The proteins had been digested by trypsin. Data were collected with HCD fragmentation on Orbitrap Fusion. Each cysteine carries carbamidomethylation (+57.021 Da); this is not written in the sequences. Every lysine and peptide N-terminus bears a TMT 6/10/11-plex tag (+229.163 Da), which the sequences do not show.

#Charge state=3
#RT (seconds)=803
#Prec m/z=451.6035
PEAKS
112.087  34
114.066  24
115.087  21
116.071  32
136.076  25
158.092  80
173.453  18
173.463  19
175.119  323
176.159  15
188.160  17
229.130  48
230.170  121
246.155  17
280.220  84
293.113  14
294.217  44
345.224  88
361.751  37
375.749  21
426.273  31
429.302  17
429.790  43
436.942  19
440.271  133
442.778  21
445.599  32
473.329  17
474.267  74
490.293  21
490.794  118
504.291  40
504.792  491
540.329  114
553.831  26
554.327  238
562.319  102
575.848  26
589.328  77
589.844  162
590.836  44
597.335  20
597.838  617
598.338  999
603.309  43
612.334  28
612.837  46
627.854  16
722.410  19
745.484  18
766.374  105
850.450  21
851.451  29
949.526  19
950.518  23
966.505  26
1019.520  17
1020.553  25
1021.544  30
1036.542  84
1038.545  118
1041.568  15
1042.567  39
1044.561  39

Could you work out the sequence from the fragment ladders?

The uncharged mass of the precursor at m/z 451.6035 (3+) is 1351.789 Da.

y ions in order from the C-terminus, measured from water plus a proton (19.018):
y1 175.119: +156.101 = R
y2 246.155: +71.036 = A
y3 345.224: +99.069 = V
y4 474.267: +129.043 = E
y5 603.309: +129.042 = E
y6 766.374: +163.065 = Y
Final y -> MH+: 586.42 = K(+229.16) with the terminal +229.16

The match is the peptide KYEEVAR. Its calculated mass is 1351.787 Da.

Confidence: secure
Ion assignments: 112.087 -> immonium R-NH3; 136.076 -> immonium Y; 158.092 -> y1-NH3; 175.119 -> y1; 229.130 -> y2-NH3; 230.170 -> tag ion; 246.155 -> y2; 294.217 -> b1 2+; 345.224 -> y3; 375.749 -> b2 2+; 440.271 -> b3 2+; 445.599 -> precursor-H2O 3+; 474.267 -> y4; 504.792 -> b4 2+; 554.327 -> b5 2+; 589.844 -> b6 2+; 603.309 -> y5; 766.374 -> y6